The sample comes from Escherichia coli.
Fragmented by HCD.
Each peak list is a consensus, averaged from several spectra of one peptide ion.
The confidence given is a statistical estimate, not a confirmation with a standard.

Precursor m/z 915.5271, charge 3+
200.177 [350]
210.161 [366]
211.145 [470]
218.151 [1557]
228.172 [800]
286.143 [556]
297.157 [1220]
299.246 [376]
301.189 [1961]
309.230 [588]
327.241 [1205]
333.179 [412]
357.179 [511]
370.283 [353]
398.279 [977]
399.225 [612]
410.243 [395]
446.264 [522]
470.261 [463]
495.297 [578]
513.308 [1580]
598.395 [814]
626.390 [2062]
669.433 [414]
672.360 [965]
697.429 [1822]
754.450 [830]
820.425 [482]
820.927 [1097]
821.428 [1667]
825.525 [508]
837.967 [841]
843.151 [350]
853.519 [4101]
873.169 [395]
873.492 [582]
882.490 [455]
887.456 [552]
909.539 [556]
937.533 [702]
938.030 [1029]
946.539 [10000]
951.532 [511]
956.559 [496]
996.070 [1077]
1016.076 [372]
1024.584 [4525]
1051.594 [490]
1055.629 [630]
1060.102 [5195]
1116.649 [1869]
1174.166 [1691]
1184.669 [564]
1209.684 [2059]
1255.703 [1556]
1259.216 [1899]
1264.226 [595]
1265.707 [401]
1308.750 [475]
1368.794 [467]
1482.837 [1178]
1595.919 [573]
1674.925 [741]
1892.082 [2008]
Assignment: KVVADIAGVPAQINIAEVRKPELDAK [0.99]
Modified residues: none; Molecular formula: C122H210N34O37; Organism: Escherichia coli; Order not shown by the fragments: P10-Q12, R19-K20, P21-E22, A25-K26
Assignments: 200.177 [a2], 210.161 [b2-H2O], 211.145 [b2-NH3], 218.151 [y2], 228.172 [b2], 286.143 [int VAD], 297.157 [int PAQ], 299.246 [a3], 309.230 [b3-H2O], 327.241 [b3], 333.179 [y3], 357.179 [int DIAG], 370.283 [a4], 398.279 [b4], 399.225 [int VADI], 410.243 [int PAQI], 446.264 [y4], 495.297 [b5-H2O], 513.308 [b5], 598.395 [a6], 626.390 [b6], 669.433 [a7], 672.360 [y6], 697.429 [b7], 754.450 [b8], 825.525 [a9], 853.519 [b9], 937.533 [y17-H2O++], 938.030 [y17-NH3++], 946.539 [y17++], 956.559 [y8], 996.070 [y18++], 1016.076 [y19-NH3++], 1024.584 [y19++], 1051.594 [y20-NH3++], 1055.629 [y9], 1060.102 [y20++], 1116.649 [y21++], 1174.166 [y22++], 1184.669 [y10], 1209.684 [y23++], 1255.703 [y11], 1259.216 [y24++], 1264.226 [b24++], 1308.750 [y25++], 1368.794 [y12], 1482.837 [y13], 1595.919 [y14], 1892.082 [y17]